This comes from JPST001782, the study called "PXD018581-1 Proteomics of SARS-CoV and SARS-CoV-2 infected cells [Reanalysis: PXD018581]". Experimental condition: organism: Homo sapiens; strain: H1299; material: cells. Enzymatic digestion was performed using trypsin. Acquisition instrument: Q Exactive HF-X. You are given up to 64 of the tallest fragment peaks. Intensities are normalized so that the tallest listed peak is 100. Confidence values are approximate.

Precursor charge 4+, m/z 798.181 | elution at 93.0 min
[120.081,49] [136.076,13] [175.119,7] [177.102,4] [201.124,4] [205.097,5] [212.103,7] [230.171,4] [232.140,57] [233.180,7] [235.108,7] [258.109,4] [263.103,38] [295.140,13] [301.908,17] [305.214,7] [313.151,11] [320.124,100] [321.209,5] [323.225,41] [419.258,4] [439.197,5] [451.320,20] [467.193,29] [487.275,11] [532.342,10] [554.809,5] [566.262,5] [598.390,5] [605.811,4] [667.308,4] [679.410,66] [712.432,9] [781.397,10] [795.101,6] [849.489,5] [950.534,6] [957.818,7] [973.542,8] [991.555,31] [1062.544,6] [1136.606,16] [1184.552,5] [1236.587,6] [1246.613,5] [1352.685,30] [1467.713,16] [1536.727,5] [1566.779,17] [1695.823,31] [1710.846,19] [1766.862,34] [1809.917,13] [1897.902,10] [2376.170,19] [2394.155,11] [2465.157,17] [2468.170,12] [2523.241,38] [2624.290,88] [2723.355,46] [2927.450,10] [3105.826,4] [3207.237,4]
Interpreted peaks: y1 +K[TMTpro] at 451.320, y2 +F at 598.390, y3 +N at 712.432, y4 +H at 849.489, y5 +T at 950.534, y12 at 1710.846, y13 +V at 1809.917, b1 +[TMTpro]-N at 419.258, b2 +L at 532.342, b3 +F at 679.410, b6 +PNT at 991.555, b6-H2O at 973.542, b7-H2O at 1136.606, PNT-H2O internal at 295.140, PNT internal at 313.151, imm(F) at 120.081, imm(Y) at 136.076, intact tag at 305.214
Likeliest peptide: [TMTpro]-NLFPNTYLIVGVC[Carbamidomethyl]SDELTHNFK[TMTpro] (99%)
Modifications: a TMTpro tag on the N-terminus, carbamidomethylation on C13 and a TMTpro tag on K22
Share of listed intensity explained: 27%
Bond coverage: 11 of 21
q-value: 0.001
Precursor neutral mass: 3188.695 Da